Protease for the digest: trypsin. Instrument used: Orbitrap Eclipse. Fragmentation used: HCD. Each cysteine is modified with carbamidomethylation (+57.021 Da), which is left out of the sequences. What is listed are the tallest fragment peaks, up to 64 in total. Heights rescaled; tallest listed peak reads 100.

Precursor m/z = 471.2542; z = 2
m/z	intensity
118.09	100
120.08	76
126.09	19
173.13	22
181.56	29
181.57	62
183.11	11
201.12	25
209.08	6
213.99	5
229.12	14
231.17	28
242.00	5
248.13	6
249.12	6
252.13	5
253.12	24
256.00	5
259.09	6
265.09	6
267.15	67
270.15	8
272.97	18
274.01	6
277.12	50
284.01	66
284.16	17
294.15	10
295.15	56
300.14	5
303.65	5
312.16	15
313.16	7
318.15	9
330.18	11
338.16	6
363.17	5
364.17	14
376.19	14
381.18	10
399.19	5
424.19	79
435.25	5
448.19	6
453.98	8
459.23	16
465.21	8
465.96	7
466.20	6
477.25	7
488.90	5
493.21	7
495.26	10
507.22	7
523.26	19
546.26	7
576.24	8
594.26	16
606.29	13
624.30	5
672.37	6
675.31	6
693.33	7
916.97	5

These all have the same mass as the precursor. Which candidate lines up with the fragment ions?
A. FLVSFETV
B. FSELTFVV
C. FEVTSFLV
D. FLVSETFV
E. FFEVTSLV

E, FFEVTSLV. Matches among the b and y ions: 1 for A, 1 for B, 4 for C, 1 for D and 6 for E.

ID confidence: almost certain, 99%
Assignments: 118.09 (y1) | 231.17 (y2) | 295.15 (b2) | 424.19 (b3) | 523.26 (b4) | 624.30 (b5) | 606.29 (b5-H2O) | 693.33 (b6-H2O) | 267.15 (a2) | 495.26 (a4) | 376.19 (internal-FEV) | 120.08 (F immonium)